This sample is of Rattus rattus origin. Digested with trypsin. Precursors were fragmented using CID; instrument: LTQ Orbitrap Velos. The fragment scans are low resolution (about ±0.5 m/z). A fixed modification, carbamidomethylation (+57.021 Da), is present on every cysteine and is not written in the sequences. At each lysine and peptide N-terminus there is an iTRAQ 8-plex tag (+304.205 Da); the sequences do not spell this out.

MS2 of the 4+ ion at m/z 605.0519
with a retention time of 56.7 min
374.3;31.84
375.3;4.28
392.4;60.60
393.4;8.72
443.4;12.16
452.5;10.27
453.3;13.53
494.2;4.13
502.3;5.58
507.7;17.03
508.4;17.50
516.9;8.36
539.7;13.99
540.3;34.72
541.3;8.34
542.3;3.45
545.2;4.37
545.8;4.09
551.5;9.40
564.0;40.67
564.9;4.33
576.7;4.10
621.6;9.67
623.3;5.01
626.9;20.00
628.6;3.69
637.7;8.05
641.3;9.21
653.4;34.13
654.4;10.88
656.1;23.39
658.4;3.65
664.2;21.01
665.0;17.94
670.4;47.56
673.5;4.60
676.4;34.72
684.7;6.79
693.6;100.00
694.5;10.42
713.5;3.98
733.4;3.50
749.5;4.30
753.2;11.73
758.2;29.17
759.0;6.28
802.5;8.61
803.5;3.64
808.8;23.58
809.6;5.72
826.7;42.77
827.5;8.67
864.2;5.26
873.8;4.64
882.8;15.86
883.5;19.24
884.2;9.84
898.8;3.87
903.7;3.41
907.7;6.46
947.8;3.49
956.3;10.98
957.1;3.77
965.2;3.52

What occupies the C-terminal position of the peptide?
R = arginine.

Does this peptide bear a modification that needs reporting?
Nope.

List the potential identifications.
SPPSETEGSDGRFLISYDR
How sure: 0.99

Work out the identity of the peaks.
y3: 453.3
y4: 540.3
y5: 653.4
y9++: 564.0
y10++: 621.6
y12++: 693.6
y13++: 758.2
y14++: 808.8
y14+++: 539.7
y17++: 965.2
y18+++: 676.4
b1: 392.4
b4: 673.5
b5: 802.5
b6: 903.7
b12++: 753.2
b13++: 826.7
b1 M+1: 393.4
y4 M+1: 541.3
y5 M+1: 654.4
b5 M+1: 803.5

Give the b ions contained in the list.
b1, b4, b5, b6, b12 and b13.

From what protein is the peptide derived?
Phosphatidylinositol 5-phosphate 4-kinase type-2 gamma (Pip4k2c, O88370, Rattus norvegicus), residues 129 to 147.

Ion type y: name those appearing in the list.
y3, y4, y5, y9, y10, y12, y13, y14, y17 and y18.

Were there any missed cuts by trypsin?
No cut occurred after R12, so the count is 1.